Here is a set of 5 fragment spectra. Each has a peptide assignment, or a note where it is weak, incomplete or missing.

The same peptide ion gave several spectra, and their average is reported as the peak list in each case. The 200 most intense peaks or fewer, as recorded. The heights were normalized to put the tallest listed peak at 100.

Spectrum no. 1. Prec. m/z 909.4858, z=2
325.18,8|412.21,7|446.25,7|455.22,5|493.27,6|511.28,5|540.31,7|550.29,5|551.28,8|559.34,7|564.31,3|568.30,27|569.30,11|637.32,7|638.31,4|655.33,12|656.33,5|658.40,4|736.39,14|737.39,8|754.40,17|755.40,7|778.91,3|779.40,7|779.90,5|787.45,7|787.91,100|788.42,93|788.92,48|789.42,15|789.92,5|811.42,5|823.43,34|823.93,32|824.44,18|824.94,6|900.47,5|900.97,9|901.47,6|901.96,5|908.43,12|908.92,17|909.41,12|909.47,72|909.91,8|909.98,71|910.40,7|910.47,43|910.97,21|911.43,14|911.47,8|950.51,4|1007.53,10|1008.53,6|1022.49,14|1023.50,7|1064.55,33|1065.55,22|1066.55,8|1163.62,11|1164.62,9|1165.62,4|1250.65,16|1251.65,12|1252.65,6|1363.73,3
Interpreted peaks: 446.25 is y4; 559.34 is y5; 658.40 is y6; 787.45 is y7; 950.51 is y8; 1007.53 is y9; 1064.55 is y10; 1163.62 is y11; 1250.65 is y12; 1363.73 is y13; 787.91 is y15^2; 823.43 is y16^2; 455.22 is b5; 568.30 is b6; 655.33 is b7; 754.40 is b8; 811.42 is b9; 778.91 is y15-H2O^2; 779.40 is y15-NH3^2; 550.29 is b6-H2O; 551.28 is b6-NH3; 637.32 is b7-H2O; 736.39 is b8-H2O; 540.31 is a6; 900.47 is prec-H2O^2; 900.97 is prec-NH3^2; 909.47 is prec^2; 325.18 is int. PNL; 412.21 is int. PNLS; 511.28 is int. PNLSV; 569.30 is b6 M+1; 656.33 is b7 M+1; 737.39 is b8-H2O M+1; 755.40 is b8 M+1; 779.90 is y15-NH3^2 M+1; 788.42 is y15^2 M+1; 788.92 is y15^2 M+2; 789.42 is y15^2 M+3; 823.93 is y16^2 M+1; 824.44 is y16^2 M+2; 824.94 is y16^2 M+3; 901.47 is prec-NH3^2 M+1; 901.96 is prec-NH3^2 M+2; 909.98 is prec^2 M+1; 910.47 is prec^2 M+2; 910.97 is prec^2 M+3; 1008.53 is y9 M+1; 1065.55 is y10 M+1; 1066.55 is y10 M+2; 1164.62 is y11 M+1; 1165.62 is y11 M+2; 1251.65 is y12 M+1; 1252.65 is y12 M+2
Proposed sequence: TAAPNLSVGGYEVIDAIK
Confidence: very strong
Modifications: none | Elemental formula: C81H132N20O27 | Order not fixed by the main ion series: T1-A2, P4-N5, D15-K18

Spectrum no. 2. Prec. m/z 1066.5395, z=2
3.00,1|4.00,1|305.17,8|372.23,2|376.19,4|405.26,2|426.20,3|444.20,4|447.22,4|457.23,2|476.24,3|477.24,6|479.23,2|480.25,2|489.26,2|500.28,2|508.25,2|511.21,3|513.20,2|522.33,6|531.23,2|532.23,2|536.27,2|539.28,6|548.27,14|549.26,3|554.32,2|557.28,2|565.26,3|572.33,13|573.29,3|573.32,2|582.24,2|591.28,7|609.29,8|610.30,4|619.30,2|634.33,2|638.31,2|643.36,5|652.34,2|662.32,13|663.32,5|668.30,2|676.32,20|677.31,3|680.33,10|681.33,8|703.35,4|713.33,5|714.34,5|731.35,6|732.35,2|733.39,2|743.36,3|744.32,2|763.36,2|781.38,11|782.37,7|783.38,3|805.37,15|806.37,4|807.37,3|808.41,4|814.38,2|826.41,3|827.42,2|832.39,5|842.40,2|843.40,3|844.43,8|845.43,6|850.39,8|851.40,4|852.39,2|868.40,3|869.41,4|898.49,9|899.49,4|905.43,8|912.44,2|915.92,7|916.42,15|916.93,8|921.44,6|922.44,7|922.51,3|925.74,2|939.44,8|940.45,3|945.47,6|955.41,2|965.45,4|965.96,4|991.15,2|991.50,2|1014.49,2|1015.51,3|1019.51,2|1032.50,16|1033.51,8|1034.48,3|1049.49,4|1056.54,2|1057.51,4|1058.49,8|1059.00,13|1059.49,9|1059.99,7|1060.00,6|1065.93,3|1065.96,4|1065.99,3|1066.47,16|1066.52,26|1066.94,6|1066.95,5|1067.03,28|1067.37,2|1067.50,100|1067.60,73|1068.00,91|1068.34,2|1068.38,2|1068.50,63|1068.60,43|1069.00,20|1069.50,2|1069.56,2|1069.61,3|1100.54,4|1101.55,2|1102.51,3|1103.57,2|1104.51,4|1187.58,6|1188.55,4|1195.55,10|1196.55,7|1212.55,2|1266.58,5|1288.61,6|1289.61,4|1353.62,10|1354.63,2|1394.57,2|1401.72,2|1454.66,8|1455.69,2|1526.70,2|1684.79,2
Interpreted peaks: 305.17 is y3; 572.33 is y6; 643.36 is y7; 898.49 is y10; 1100.54 is y12; 1187.58 is y13; 1288.61 is y14; 1401.72 is y15; 444.20 is b4; 531.23 is b5; 731.35 is b7; 844.43 is b8; 945.47 is b9; 1032.50 is b10; 554.32 is y6-H2O; 426.20 is b4-H2O; 713.33 is b7-H2O; 826.41 is b8-H2O; 1014.49 is b10-H2O; 1102.51 is b11-NH3; 703.35 is a7; 1057.51 is prec-H2O^2; 1066.52 is prec^2; 714.34 is b7-H2O M+1; 732.35 is b7 M+1; 827.42 is b8-H2O M+1; 845.43 is b8 M+1; 899.49 is y10 M+1; 1033.51 is b10 M+1; 1067.03 is prec^2 M+1; 1101.55 is y12 M+1; 1289.61 is y14 M+1
Proposed sequence: SQDLSSLLTSSDPSAAPAVGTK
Confidence: strong
Modifications: none | Elemental formula: C89H150N24O36 | Order not fixed by the main ion series: S1-L4, S6-L7, S11-D12, P13-A15, P17-V19, G20-K22

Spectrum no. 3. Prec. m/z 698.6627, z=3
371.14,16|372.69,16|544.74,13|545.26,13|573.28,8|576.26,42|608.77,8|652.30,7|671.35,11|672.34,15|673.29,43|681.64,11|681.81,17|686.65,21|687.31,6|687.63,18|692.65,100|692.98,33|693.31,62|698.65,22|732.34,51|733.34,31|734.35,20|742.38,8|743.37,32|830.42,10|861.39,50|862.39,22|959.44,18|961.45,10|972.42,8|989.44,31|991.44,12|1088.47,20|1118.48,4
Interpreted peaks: 576.26 is y5; 732.34 is y7; 861.39 is y8; 989.44 is y9; 1118.48 is y10; 681.81 is b12^2; 972.42 is y9-NH3; 573.28 is b5-NH3; 671.35 is b6-H2O; 672.34 is b6-NH3; 742.38 is b7-H2O; 743.37 is b7-NH3; 830.42 is b8-NH3; 959.44 is b9-NH3; 1088.47 is b10-NH3; 544.74 is b10-NH3^2; 608.77 is b11-NH3^2; 673.29 is b12-NH3^2; 692.65 is prec-H2O^3; 698.65 is prec^3; 692.98 is prec-H2O^3 M+1; 693.31 is prec-H2O^3 M+2; 733.34 is y7 M+1; 734.35 is y7 M+2; 862.39 is y8 M+1
Proposed sequence: QPVQHVASEEQEGVQDDAK
Confidence: strong
Modifications: none | Elemental formula: C86H136N26O35 | Order not fixed by the main ion series: Q1-E9, G13-V14, Q15-K19

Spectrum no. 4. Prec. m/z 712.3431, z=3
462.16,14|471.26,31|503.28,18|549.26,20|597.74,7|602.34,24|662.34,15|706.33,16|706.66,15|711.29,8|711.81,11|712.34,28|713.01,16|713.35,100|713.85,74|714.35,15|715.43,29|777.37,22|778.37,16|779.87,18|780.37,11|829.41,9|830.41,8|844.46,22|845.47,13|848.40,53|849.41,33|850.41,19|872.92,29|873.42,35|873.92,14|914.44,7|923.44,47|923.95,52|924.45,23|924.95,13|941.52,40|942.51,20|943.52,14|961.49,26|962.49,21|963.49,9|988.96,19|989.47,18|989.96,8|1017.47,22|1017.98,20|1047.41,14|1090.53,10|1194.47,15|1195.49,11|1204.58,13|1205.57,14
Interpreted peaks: 503.28 is y5; 602.34 is y6; 715.43 is y7; 844.46 is y8; 941.52 is y9; 471.26 is y9^2; 779.87 is y14^2; 829.41 is y15^2; 872.92 is y16^2; 923.44 is y17^2; 988.96 is y18^2; 1017.47 is y19^2; 1047.41 is b10; 1194.47 is b11; 597.74 is b11^2; 914.44 is y17-H2O^2; 706.33 is prec-H2O^3; 712.34 is prec^3; 706.66 is prec-H2O^3 M+1; 780.37 is y14^2 M+1; 845.47 is y8 M+1; 873.42 is y16^2 M+1; 873.92 is y16^2 M+2; 923.95 is y17^2 M+1; 924.45 is y17^2 M+2; 924.95 is y17^2 M+3; 942.51 is y9 M+1; 943.52 is y9 M+2; 989.47 is y18^2 M+1; 989.96 is y18^2 M+2; 1017.98 is y19^2 M+1; 1195.49 is b11 M+1
Proposed sequence: TGMTSVSHMDFPEIVEGGIK
Confidence: very strong
Modifications: none | Elemental formula: C92H147N23O31S2 | Order not fixed by the main ion series: S7-D10, E16-K20

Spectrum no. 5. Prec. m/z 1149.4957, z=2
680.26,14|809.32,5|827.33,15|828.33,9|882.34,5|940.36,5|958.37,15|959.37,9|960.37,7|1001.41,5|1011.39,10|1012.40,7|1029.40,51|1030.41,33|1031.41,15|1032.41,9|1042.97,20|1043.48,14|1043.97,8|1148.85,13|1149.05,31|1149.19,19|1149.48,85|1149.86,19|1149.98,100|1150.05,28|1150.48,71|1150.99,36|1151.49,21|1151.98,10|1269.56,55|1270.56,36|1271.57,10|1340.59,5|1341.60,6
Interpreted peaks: 1269.56 is y11; 1340.59 is y12; 680.26 is b7; 827.33 is b8; 958.37 is b9; 1029.40 is b10; 809.32 is b8-H2O; 940.36 is b9-H2O; 1011.39 is b10-H2O; 1001.41 is a10; 1149.48 is prec^2; 828.33 is b8 M+1; 959.37 is b9 M+1; 960.37 is b9 M+2; 1012.40 is b10-H2O M+1; 1030.41 is b10 M+1; 1031.41 is b10 M+2; 1032.41 is b10 M+3; 1149.98 is prec^2 M+1; 1150.48 is prec^2 M+2; 1150.99 is prec^2 M+3; 1270.56 is y11 M+1; 1271.57 is y11 M+2; 1341.60 is y12 M+1
Proposed sequence: SAMGGFEFMAPPTSDYYDGVR
Confidence: weak

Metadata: Source organism: Zea mays. Dissociation method: CID.